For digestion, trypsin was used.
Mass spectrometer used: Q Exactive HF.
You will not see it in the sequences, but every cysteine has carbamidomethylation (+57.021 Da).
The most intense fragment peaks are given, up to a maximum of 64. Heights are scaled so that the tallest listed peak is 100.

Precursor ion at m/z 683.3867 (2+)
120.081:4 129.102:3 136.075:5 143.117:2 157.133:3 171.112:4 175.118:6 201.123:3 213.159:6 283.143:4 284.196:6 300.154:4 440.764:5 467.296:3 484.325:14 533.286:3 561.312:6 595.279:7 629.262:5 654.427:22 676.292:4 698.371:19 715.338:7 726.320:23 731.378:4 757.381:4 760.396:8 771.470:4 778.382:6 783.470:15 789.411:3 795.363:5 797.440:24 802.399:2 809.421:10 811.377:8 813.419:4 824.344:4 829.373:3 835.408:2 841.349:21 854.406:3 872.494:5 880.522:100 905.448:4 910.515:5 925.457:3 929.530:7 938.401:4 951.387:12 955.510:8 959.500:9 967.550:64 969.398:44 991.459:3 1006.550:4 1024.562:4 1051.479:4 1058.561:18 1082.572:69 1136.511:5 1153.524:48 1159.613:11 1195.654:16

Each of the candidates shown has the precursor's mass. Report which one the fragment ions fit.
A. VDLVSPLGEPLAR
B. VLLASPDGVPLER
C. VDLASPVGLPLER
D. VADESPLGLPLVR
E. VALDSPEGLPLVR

Option E. Matched b and y ions per candidate: 1 for A, 2 for B, 5 for C, 5 for D and 11 for E.

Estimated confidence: 99%
Matched peaks: a2 143.12; b2 171.11; y1 175.12; b3 284.20; internal ALD 300.15; y8²⁺ 440.76; y4-NH3 467.30; y4 484.33; y6 654.43; y7 783.47; y8 880.52; y9 967.55; y10 1082.57; y11 1195.65
Probable second peptide in the scan: VLAIQDMGFSER/2 at m/z 683.34, with b2 213.16; y5 595.28; y6 726.32; y7 841.35; y10 1153.52